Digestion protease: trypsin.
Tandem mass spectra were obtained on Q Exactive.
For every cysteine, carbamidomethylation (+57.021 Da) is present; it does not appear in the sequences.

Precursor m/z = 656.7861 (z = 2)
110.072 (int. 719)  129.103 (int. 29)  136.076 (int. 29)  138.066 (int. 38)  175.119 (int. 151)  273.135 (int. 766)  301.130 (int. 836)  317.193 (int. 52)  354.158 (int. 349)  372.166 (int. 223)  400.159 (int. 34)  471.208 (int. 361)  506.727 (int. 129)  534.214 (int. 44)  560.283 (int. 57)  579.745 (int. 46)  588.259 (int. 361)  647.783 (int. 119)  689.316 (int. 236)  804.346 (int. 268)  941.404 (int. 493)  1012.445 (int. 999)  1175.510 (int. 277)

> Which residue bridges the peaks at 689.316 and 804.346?
The spacing comes out at 115.030. That corresponds to aspartate (D), residue mass 115.027.

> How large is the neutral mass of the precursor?
(m/z − 1.00728) × 2 = 1311.558 Da.

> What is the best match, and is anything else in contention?
HYAHDENEAAR
P(correct): 0.99

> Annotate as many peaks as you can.
110.07 Imm-H, 136.08 Imm-Y, 175.12 y1, 273.14 a2, 301.13 b2, 317.19 y3, 354.16 b3-18, 372.17 b3, 471.21 y8^2, 506.73 y9^2, 534.21 b9^2, 560.28 y5, 579.75 y10-17^2, 588.26 y10^2, 647.78 precursor-18^2, 689.32 y6, 804.35 y7, 941.40 y8, 1012.45 y9, 1175.51 y10

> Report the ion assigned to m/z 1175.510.
The signal at m/z 1175.510 is annotated y10: the last 10 residues (YAHDENEAAR), charge 1+.